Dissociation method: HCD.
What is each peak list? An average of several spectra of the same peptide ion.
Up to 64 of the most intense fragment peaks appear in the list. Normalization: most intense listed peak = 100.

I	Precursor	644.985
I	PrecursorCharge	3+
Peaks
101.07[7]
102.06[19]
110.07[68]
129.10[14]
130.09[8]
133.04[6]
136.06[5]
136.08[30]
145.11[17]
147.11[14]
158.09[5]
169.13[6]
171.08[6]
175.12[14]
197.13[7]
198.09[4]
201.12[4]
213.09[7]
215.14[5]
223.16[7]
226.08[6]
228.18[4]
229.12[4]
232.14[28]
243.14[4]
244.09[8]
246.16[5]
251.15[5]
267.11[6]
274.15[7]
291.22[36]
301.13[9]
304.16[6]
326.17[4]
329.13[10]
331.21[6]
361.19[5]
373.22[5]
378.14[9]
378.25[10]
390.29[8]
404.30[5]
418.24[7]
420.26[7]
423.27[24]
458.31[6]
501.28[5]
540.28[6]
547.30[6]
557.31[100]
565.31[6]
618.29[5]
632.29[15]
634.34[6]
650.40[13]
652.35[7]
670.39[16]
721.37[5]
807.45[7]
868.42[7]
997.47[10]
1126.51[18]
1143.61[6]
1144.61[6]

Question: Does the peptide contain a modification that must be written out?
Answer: Yes, the following: an iTRAQ 4-plex tag on the N-terminus.

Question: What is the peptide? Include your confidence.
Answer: [iTRAQ4plex]-SVSFSSEEEHIPVEGR (confidence 99%)

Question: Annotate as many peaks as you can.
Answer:
102.06	imm. E
110.07	imm. H
145.11	tag ion
158.09	y1-NH3
169.13	int(PV-CO)
175.12	y1
197.13	int(PV)
201.12	int(VE-CO)
223.16	int(HI-CO)
229.12	int(VE)
232.14	b1
251.15	int(HI)
267.11	int(EH)
326.17	int(PVE)
331.21	b2
361.19	y3
418.24	b3
540.28	y5-NH3
547.30	b4-H2O
557.31	y5
565.31	b4
632.29	b10++
634.34	b5-H2O
652.35	b5
670.39	y6
721.37	b6-H2O
807.45	y7
868.42	b7
997.47	b8
1126.51	b9

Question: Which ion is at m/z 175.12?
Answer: At m/z 175.12: y1, corresponding to the last residue (R), charge 1+.